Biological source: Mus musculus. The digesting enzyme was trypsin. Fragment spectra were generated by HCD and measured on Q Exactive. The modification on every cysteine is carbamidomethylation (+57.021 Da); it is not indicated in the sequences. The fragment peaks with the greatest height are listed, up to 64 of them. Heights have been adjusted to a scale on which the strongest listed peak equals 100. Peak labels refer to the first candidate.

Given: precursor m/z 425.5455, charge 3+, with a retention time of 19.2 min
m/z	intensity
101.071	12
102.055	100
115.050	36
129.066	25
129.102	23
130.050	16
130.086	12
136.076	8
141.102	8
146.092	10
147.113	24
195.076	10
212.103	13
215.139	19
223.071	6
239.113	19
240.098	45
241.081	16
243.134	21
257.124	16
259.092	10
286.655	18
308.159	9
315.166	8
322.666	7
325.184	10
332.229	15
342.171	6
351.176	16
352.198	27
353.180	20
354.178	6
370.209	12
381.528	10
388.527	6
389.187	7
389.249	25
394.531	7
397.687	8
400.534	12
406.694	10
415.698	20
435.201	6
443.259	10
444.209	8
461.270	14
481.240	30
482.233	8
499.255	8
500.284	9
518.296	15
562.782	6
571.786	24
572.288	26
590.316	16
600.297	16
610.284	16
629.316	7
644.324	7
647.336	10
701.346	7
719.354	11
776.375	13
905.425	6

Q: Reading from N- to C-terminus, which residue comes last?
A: Lysine, written K.

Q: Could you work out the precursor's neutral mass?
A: That works out to 1273.615 Da: (m/z − 1.00728) × 3.

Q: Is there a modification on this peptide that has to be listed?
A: Yes, as follows: a diglycine remnant of ubiquitin on K8.

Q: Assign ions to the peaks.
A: 101.071 -> a1, 102.055 -> Imm-E, 129.102 -> y1-H2O, 130.086 -> y1-NH3, 147.113 -> y1, 239.113 -> b2-H2O, 240.098 -> b2-NH3, 257.124 -> b2, 315.166 -> y4-H2O^2, 352.198 -> b3-H2O, 353.180 -> b3-NH3, 370.209 -> b3, 389.249 -> y2, 444.209 -> y6-H2O^2, 481.240 -> b4-H2O, 482.233 -> b4-NH3, 499.255 -> b4, 500.284 -> y3-H2O, 518.296 -> y3, 610.284 -> b5-H2O, 629.316 -> y4-H2O, 647.336 -> y4, 776.375 -> y5, 905.425 -> y6

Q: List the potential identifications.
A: QQLEEEEK[+114.0429]K
Certainty: 99%

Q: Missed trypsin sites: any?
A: Missed cleavages: none.

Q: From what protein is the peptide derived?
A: Ceramide kinase (Cerk, Q8K4Q7), residues 359 to 367.